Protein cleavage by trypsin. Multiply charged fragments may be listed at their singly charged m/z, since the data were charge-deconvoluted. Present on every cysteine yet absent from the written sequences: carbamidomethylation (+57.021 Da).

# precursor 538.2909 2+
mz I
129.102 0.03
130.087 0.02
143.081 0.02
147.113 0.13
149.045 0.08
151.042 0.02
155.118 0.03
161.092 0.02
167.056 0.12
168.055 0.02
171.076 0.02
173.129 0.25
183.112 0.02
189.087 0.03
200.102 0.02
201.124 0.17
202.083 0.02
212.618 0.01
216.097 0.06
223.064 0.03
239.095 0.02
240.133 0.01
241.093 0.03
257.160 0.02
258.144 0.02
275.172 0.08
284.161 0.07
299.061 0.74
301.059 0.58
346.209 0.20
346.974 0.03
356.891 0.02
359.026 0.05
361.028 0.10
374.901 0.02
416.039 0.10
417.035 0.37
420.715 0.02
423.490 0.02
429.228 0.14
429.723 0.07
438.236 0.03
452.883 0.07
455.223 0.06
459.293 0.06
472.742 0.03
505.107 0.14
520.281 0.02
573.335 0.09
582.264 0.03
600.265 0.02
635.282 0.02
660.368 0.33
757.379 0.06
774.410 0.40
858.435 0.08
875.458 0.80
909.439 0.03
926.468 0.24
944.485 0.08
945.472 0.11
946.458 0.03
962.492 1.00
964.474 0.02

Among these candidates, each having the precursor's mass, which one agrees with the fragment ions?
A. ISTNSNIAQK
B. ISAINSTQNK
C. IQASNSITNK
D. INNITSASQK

A

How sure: firm
Fragment ions:
129.102  y1-H2O
130.087  y1-NH3
147.113  y1
161.092  internal ST-CO
171.076  internal ST-H2O
173.129  a2
183.112  b2-H2O
189.087  internal ST
200.102  internal AQ
201.124  b2
202.083  internal NS
216.097  internal TN
257.160  y2-H2O
258.144  y2-NH3
275.172  y2
284.161  b3-H2O
346.209  y3
429.228  y8-H2O 2+
429.723  y8-NH3 2+
438.236  y8 2+
459.293  y4
472.742  y9-H2O 2+
573.335  y5
600.265  b6-NH3
660.368  y6
757.379  y7-NH3
774.410  y7
858.435  y8-NH3
875.458  y8
944.485  y9-H2O
945.472  y9-NH3
962.492  y9